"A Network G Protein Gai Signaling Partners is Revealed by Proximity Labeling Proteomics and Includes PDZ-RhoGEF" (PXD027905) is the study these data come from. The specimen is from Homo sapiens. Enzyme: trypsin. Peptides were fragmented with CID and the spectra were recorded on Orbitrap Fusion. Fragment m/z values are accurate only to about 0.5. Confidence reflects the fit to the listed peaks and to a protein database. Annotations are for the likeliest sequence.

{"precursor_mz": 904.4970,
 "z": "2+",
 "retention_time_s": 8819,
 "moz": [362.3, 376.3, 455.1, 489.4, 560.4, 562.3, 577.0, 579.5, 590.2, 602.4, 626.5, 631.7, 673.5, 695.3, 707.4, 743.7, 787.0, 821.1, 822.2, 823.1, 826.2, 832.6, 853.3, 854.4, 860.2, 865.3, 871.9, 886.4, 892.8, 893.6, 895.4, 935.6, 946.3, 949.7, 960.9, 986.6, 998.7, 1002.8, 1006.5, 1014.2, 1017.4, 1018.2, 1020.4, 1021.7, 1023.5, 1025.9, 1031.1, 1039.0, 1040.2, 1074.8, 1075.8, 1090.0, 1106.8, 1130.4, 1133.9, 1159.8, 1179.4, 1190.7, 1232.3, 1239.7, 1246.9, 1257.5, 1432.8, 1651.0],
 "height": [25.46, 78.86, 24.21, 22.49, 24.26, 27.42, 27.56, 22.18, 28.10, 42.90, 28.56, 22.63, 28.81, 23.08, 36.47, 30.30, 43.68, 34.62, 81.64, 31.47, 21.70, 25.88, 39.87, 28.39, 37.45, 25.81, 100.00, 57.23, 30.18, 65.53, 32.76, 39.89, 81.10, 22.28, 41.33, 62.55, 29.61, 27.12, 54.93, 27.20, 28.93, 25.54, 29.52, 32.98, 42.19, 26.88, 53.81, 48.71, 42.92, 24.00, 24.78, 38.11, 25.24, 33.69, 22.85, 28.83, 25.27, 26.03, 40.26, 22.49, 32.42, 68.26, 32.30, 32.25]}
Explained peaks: [(376.3, "y1"), (489.4, "y2"), (560.4, "y3"), (673.5, "y4"), (986.6, "y7"), (707.4, "b3"), (822.2, "b4"), (893.6, "b5"), (1006.5, "b6"), (1432.8, "b10"), (362.3, "a1"), (865.3, "a5"), (895.4, "precursor-H2O(2+)"), (823.1, "b4 isotope")]
Best candidate: (tmt)-C(cam)WMDALELALK(tmt) (prob. 99%)
Precursor error: +0.9 ppm
Intensity explained: 26%
Bond coverage: 8 of 10
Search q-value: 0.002
Measured neutral mass: 1806.979 Da